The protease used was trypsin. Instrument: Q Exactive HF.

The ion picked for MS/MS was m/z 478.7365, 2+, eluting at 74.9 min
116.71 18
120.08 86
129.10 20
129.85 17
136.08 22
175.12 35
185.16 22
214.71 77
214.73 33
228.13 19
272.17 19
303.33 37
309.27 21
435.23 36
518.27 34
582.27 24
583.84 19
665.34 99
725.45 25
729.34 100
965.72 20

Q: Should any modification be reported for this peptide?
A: Yes. To report: oxidation on M5.

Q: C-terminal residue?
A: The residue is arginine (R).

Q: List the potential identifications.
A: GGLFM[+15.9949]YPR (firm)

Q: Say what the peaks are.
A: 120.08 imm(F); 136.08 imm(Y); 175.12 y1; 228.13 b3; 272.17 y2; 435.23 y3; 518.27 y4-CH4SO; 582.27 y4; 665.34 y5-CH4SO; 729.34 y5

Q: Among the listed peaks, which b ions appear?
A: b3.

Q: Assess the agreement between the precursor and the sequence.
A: The error is -0.1 ppm, given a calculated m/z of 478.7366.

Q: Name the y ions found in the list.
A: y1, y2, y3, y4 and y5.